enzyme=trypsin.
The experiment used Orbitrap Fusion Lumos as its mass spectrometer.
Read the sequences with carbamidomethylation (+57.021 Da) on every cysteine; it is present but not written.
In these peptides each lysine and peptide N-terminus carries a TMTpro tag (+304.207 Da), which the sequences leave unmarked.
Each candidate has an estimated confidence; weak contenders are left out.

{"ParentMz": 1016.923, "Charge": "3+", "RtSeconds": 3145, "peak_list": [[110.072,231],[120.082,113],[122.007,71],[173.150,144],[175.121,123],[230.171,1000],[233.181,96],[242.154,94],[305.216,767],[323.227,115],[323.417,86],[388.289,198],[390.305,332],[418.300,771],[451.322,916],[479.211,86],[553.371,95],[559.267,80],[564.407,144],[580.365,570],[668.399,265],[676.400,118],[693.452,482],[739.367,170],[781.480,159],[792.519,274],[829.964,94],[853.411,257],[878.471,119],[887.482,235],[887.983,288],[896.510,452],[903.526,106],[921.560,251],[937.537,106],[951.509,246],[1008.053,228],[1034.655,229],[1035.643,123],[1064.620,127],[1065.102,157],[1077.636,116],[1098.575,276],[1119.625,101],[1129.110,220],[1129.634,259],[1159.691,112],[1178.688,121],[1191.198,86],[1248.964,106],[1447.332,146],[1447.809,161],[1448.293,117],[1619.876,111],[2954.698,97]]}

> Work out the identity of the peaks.
y(1) (451.32); y(2) (580.37); y(3) (693.45); y(4) (792.52); y(5) (921.56); y(6) (1034.66); b(1) (418.30); b(3) (668.40); b(4) (781.48); b(5) (896.51); b(7) (1098.58); b(9)++ (829.96); b(10)++ (887.48); b(11)++ (951.51); b(12)++ (1008.05); b(14)++ (1129.11); b(10)-H2O++ (878.47); a(1) (390.31); a(2) (553.37); internal DQK (676.40); whole tag (305.22); b(10)++ 13C (887.98)

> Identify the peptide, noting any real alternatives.
LYSLDSDQKDQLIEVIEK
Estimated confidence: 0.99